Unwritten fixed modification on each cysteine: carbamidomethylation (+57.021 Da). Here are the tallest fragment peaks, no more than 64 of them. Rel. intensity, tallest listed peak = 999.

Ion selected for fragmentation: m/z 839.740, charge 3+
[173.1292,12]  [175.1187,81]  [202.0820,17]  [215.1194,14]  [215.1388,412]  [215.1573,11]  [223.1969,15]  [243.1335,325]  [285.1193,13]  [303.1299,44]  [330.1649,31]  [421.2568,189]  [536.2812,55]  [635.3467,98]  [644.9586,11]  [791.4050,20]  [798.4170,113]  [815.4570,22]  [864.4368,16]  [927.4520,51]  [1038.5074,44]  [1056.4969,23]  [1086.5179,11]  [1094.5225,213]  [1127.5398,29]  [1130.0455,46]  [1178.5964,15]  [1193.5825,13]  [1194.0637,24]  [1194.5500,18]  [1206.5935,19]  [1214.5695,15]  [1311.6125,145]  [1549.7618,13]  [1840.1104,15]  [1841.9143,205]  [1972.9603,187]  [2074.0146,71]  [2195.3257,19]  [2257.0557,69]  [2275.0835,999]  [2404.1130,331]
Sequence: IESNTMNFRLPSAEEYVDFVR
Estimated probability: 99%
Next best: none close
Modifications: none
Backbone bonds with an ion: 17 of 20
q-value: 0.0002
From protein: Putative methyltransferase type 11 (NVIE_027650, A0A060HUD7)
Protein positions: 136-156
Order taken from the database: F8-L10, F19-V20
Peak annotations: 2275.0835 y19, 215.1388 a2, 2404.1130 y20, 243.1335 b2, 1094.5225 y18++, 1841.9143 y15, 421.2568 y3, 1972.9603 y16, 1311.6125 y11, 798.4170 y6, 635.3467 y5, 175.1187 y1, 2074.0146 y17, 2257.0557 y19-H2O, 536.2812 y4, 927.4520 y7, 303.1299 int(SNT), 330.1649 b3, 1127.5398 y9, 1194.0637 y20-NH3++, 1056.4969 y8, 1206.5935 b10, 202.0820 int(SN), 864.4368 y14++, 1178.5964 a10, 1214.5695 y10, 285.1193 int(SNT-H2O)

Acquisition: The sample analysed here came from Nitrososphaera viennensis EN76. Sample details: strain: EN76; material: cells; treatment: copper limitation (TETA chelator); time: 13 days; extract: TRIzol protein extract. Digestion of the proteins employed trypsin. Measurements were performed with Q Exactive Plus as the instrument. Where isotope peaks gave a fragment's charge, it was converted to its singly charged m/z.